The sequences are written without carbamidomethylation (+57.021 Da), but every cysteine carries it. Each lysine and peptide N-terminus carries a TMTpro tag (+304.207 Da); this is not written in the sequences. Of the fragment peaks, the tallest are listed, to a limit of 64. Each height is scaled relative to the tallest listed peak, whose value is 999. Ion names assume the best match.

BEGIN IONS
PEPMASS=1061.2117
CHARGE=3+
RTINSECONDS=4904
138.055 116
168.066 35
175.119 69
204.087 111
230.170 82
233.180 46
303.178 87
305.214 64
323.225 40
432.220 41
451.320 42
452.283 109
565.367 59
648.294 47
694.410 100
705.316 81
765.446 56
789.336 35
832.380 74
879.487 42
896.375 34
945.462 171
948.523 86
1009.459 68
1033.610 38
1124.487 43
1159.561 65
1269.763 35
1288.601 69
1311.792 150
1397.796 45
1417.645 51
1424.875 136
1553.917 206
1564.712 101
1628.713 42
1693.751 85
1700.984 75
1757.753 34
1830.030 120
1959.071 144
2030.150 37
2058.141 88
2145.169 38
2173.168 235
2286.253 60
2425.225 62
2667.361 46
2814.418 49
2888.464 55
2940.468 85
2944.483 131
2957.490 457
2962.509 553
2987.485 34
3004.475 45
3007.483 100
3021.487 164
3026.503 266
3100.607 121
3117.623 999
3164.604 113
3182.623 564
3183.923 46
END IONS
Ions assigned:
y1	175.119
y2	303.178
tag ion	305.214
y3	432.220
b1	452.283
b2	565.367
y5	648.294
b3	694.410
b4	765.446
y7-CH4SO	832.380
b5	879.487
y7	896.375
y8-CH4SO	945.462
y8	1009.459
y9	1124.487
y10-CH4SO	1159.561
y11-CH4SO	1288.601
b6	1311.792
y12-CH4SO	1417.645
b7	1424.875
b8	1553.917
y13-CH4SO	1564.712
y13	1628.713
y14-CH4SO	1693.751
b9	1700.984
y14	1757.753
b10	1830.030
b11	1959.071
a12	2030.150
b12	2058.141
a13	2145.169
b13	2173.168
b14	2286.253
Putative IDs: {"FLEANKIEFEEVDITM[Oxidation]SEEQR": 0.99}
Modifications: oxidation on M16; Elemental formula: C127[13C]14H223N29[15N]4O47S; Monoisotopic mass: 3180.6146 Da; Mass error: -0.4 ppm; Matched intensity: 37%; Bonds covered: 18 of 20; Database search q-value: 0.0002; From protein: SH3 domain binding glutamate-rich protein like 2 (Sh3bgrl2, A0ABK0LV52); Residues: 26-46; Taxon: Rattus norvegicus; Order not fixed by the main ion series: T15-M16, S17-E18

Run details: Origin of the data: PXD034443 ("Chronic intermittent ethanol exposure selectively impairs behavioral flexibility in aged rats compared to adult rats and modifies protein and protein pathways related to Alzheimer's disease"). Source organism: Rattus norvegicus. Experimental condition: material: hippocampus; time: young adult (8 weeks old at start); tmt mix: ethanol gavage and water gavage rats; fraction: 23. Cleavage enzyme: trypsin. Spectrometer: Q Exactive HF.